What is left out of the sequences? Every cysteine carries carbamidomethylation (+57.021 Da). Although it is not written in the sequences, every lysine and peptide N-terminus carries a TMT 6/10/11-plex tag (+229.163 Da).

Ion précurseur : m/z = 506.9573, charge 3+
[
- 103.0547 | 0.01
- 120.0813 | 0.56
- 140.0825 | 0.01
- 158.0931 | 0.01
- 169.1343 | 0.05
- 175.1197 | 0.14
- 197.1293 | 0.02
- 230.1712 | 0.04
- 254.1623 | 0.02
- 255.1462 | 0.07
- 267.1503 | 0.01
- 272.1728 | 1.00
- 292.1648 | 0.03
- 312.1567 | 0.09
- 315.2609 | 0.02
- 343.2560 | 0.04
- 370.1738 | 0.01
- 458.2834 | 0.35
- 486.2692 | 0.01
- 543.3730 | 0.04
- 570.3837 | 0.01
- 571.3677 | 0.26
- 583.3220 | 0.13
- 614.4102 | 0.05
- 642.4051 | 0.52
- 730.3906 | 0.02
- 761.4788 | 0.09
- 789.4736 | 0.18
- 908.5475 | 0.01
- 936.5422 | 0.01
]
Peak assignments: imm(F) = 120.0813, y1-NH3 = 158.0931, PV-CO internal = 169.1343, y1 = 175.1197, PV internal = 197.1293, intact tag = 230.1712, y2-H2O = 254.1623, y2-NH3 = 255.1462, y2 = 272.1728, y5^2 = 292.1648, PVD internal = 312.1567, a1 = 315.2609, b1 = 343.2560, y3-NH3 = 370.1738, b2 = 458.2834, y4 = 486.2692, a3 = 543.3730, b3 = 571.3677, y5 = 583.3220, a4 = 614.4102, b4 = 642.4051, y6 = 730.3906, a5 = 761.4788, b5 = 789.4736, a6 = 908.5475, b6 = 936.5422
Suggested sequence: IDIAFFPVDPR
Certainty: confident
Runners-up: none found
Modifications: only the fixed ones
Precursor mass error: +3.7 ppm
Share of listed intensity explained: 99%
Bonds covered: 9 of 10
Precursor neutral mass: 1517.850 Da
Order not fixed by the main ion series: V8-D9

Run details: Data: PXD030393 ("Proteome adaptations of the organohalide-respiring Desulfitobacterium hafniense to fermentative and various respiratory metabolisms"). Sampled organism(s): Desulfitobacterium hafniense DCB-2. The sample: strain: DCB-2; material: cells; extract: OFF-Gel peptide fraction; fraction: 01. Protein cleavage by trypsin. Instrument = Orbitrap Fusion Lumos; fragmentation = HCD.